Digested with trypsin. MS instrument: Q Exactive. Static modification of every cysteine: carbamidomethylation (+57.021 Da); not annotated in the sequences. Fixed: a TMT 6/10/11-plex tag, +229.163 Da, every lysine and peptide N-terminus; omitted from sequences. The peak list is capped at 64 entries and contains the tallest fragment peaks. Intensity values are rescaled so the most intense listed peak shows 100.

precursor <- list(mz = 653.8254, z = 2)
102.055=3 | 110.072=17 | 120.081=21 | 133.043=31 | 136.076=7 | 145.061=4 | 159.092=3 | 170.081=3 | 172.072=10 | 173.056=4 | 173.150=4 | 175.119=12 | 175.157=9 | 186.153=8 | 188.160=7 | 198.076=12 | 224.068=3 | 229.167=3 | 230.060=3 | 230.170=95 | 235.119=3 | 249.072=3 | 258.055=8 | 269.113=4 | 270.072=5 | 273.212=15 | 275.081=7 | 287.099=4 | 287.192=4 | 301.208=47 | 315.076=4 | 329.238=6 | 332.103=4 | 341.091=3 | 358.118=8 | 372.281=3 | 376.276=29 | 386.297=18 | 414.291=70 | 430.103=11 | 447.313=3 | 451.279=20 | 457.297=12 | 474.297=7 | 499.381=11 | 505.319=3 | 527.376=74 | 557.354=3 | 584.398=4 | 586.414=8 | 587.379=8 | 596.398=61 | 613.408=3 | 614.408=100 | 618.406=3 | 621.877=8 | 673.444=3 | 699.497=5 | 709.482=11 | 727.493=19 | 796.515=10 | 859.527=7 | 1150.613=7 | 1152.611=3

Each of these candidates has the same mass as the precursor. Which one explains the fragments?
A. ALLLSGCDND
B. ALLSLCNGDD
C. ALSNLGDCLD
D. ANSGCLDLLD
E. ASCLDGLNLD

The peptide is ALLSLCNGDD (B). Count of matched b and y ions: 4 for A, 6 for B, 2 for C, 1 for D and 1 for E.

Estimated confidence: 99%
Interpreted peaks:
133.043 → Imm-C(cam)
145.061 → internal-GD-CO
172.072 → internal-NG
173.056 → internal-GD
230.170 → cleaved tag
249.072 → y(2)
273.212 → a(1)
275.081 → internal-CN
287.099 → internal-NGD
301.208 → b(1)
332.103 → internal-CNG
386.297 → a(2)
414.291 → b(2)
499.381 → a(3)
527.376 → b(3)
586.414 → a(4)
596.398 → b(4)-H2O
614.408 → b(4)
699.497 → a(5)
709.482 → b(5)-H2O
727.493 → b(5)